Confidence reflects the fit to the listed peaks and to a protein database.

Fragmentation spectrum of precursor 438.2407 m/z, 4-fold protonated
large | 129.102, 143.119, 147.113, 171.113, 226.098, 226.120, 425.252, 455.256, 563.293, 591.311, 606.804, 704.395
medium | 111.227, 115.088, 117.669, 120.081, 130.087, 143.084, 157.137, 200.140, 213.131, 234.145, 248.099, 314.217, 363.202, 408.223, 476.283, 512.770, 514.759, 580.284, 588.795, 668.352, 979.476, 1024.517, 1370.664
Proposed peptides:
* KAPQLSTDQLRMFSK: 99%
Modified residues: none; Elemental formula: C76H128N22O23S; Precursor mass error: +5.3 ppm; Bond coverage: 9 of 14; From protein: Alpha-fetoprotein-like (LOC110089918, A0A6J0V7Y0); Position in protein: 441-455; Protein's organism: Pogona vitticeps; Measured neutral mass: 1748.934 Da; Stretches of unproven order: K1-A2, P3-Q4, Q9-L10, R11-F13
Fragment annotation:
147.113 y1 +K
234.145 y2 +S
668.352 y5 +RMF
455.256 y7(2+) +QL
1024.517 y8 +D
512.770 y8(2+)
563.293 y9(2+) +T
606.804 y10(2+) +S
200.140 b2 +KA
425.252 b4 +PQ
213.131 b4(2+)
129.102 y1-H2O
130.087 y1-NH3
363.202 y3-H2O
408.223 b4-NH3
226.120 int(PQ)
120.081 imm(F)

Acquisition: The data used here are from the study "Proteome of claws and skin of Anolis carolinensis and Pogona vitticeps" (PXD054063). The study's record names Anolis carolinensis and Pogona vitticeps. Experimental condition: material: back skin. The enzyme used for digestion was trypsin. MS instrument: Orbitrap Exploris 480 | fragmentation: HCD.